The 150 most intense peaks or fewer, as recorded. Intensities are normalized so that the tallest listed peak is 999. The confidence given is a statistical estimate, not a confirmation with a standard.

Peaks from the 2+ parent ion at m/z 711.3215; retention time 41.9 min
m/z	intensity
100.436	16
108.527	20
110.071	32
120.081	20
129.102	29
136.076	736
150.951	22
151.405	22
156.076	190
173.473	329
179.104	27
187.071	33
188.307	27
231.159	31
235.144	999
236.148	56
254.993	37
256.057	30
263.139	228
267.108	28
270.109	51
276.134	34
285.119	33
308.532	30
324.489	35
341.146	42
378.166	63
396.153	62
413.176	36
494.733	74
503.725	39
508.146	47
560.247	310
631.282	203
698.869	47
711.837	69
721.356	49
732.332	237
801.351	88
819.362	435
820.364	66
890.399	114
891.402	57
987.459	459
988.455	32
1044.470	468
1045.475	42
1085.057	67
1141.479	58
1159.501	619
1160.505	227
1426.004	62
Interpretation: YVDGPASTAFQEH (near certain)
Formula: C63H88N16O22; Calculated monoisotopic mass: 1420.6259 Da; Precursor error: +1.8 ppm; Intensity explained: 83%; Cleavages seen: 11 of 12; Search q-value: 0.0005; Taxon: Homo sapiens; Neutral mass: 1420.628 Da; Residues whose order the peaks leave open: Y1-V2
Fragment matches: 110.071 -> H immonium, 120.081 -> F immonium, 136.076 -> Y immonium, 156.076 -> y1, 235.144 -> a2, 236.148 -> a2+i, 263.139 -> b2, 267.108 -> y2-H2O, 270.109 -> DGP internal, 276.134 -> FQ internal, 285.119 -> y2, 341.146 -> DGPA internal, 378.166 -> b3, 396.153 -> y3-NH3, 413.176 -> y3, 560.247 -> y4, 631.282 -> y5, 732.332 -> y6, 801.351 -> y7-H2O, 819.362 -> y7, 820.364 -> y7+i, 890.399 -> y8, 891.402 -> y8+i, 987.459 -> y9, 988.455 -> y9+i, 1044.470 -> y10, 1045.475 -> y10+i, 1159.501 -> y11, 1160.505 -> y11+i

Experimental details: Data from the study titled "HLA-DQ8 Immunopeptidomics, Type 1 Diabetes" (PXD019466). Source organism: Homo sapiens. Experimental condition: material: B lymphoblastoid cells (EBV-transformed), HLA-DQ8 immunopurified peptides; extract: anti-HLA-DQ immunoaffinity, acid elution. No protease was used to prepare these peptides. MS instrument: Orbitrap Fusion.